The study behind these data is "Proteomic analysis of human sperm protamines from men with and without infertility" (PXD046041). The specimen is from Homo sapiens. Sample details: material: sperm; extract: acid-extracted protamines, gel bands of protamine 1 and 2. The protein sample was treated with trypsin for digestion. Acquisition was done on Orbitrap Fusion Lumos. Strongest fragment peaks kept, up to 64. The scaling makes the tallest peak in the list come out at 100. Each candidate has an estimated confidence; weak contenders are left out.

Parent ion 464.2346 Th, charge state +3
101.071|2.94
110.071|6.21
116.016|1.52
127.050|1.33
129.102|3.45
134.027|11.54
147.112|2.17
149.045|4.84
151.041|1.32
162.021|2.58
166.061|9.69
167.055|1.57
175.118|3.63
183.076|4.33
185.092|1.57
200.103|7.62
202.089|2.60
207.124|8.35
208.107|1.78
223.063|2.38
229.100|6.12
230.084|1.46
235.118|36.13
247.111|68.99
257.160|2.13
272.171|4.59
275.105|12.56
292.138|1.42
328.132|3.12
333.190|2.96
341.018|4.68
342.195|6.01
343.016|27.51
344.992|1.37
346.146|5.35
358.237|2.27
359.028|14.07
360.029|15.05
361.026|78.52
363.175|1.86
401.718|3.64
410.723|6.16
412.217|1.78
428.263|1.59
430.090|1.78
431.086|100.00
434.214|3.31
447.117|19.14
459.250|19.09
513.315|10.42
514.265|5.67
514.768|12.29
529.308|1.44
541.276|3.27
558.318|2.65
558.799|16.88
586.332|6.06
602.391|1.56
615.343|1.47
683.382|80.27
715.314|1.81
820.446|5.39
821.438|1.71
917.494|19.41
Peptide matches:
  C[Carboxymethyl]LAQPHPGTGVPR - 0.99
Chemical formula: C59H95N19O18S
Precursor error: -0.2 ppm
Matched intensity: 51%
Cleavages seen: 11 of 12
Source protein: IQ domain-containing protein N (IQCN, Q9H0B3)
Protein positions: 582-594
Organism: Homo sapiens
Observed mass: 1389.682 Da
Order taken from the database: G10-V11
Marked peaks:
101.071|2.94 [imm(Q)]
110.071|6.21 [imm(H)]
116.016|1.52 [?]
127.050|1.33 [?]
129.102|3.45 [?]
134.027|11.54 [a1]
147.112|2.17 [?]
149.045|4.84 [?]
151.041|1.32 [?]
162.021|2.58 [?]
166.061|9.69 [?]
167.055|1.57 [?]
175.118|3.63 [y1]
183.076|4.33 [?]
185.092|1.57 [?]
200.103|7.62 [internal-AQ]
202.089|2.60 [?]
207.124|8.35 [internal-PH-CO]
208.107|1.78 [?]
223.063|2.38 [?]
229.100|6.12 [?]
230.084|1.46 [?]
235.118|36.13 [internal-PH]
247.111|68.99 [a2]
257.160|2.13 [?]
272.171|4.59 [y2]
275.105|12.56 [b2]
292.138|1.42 [internal-HPG]
328.132|3.12 [b3-H2O]
333.190|2.96 [y7-H2O++]
341.018|4.68 [?]
342.195|6.01 [y7++]
343.016|27.51 [?]
344.992|1.37 [?]
346.146|5.35 [b3]
358.237|2.27 [?]
359.028|14.07 [?]
360.029|15.05 [?]
361.026|78.52 [?]
363.175|1.86 [internal-QPH]
401.718|3.64 [y8-H2O++]
410.723|6.16 [y8++]
412.217|1.78 [internal-PGTGV]
428.263|1.59 [y4]
430.090|1.78 [?]
431.086|100.00 [?]
434.214|3.31 [internal-AQPH]
447.117|19.14 [?]
459.250|19.09 [y9++]
513.315|10.42 [?]
514.265|5.67 [?]
514.768|12.29 [y10-NH3++]
529.308|1.44 [y5]
541.276|3.27 [?]
558.318|2.65 [?]
558.799|16.88 [y11++]
586.332|6.06 [y6]
602.391|1.56 [?]
615.343|1.47 [y12++]
683.382|80.27 [y7]
715.314|1.81 [?]
820.446|5.39 [y8]
821.438|1.71 [?]
917.494|19.41 [y9]